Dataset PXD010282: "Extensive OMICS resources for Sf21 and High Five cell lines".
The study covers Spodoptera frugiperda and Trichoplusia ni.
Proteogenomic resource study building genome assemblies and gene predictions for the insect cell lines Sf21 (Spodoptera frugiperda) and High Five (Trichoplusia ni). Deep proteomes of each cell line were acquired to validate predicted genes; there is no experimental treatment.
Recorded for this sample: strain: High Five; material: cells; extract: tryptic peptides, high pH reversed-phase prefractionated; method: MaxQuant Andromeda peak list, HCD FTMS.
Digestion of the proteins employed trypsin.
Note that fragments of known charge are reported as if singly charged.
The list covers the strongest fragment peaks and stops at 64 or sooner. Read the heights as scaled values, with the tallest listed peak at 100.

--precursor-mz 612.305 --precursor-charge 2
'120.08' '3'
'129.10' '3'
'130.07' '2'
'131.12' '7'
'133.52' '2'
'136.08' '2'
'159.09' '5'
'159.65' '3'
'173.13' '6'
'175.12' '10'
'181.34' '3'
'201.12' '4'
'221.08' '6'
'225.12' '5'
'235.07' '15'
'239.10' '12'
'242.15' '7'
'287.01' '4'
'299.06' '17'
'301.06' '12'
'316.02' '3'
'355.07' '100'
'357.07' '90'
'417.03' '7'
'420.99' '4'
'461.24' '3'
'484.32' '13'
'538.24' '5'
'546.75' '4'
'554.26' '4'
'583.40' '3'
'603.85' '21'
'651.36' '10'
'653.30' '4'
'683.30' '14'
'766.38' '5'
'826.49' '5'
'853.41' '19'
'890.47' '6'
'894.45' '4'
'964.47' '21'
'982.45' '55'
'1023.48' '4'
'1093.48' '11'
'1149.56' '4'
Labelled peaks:
ion	m/z
y1 +R	175.12
y5	653.30
y6 +L	766.38
y7 +Q	894.45
y8 +E	1023.48
b2 +SL	201.12
a2	173.13
Imm-Y	136.08
Assignment: SLEQLNYSNR 0.90
Elemental formula: C51H82N16O19
Theoretical neutral mass: 1222.5942 Da
Matched intensity: 7%
Backbone bonds with an ion: 5 of 9
Protein match: Uncharacterized protein LOC113491835 (LOC113491835, A0A7E5V940)
Organism: Trichoplusia ni
Order taken from the database: S1-L2, N6-N9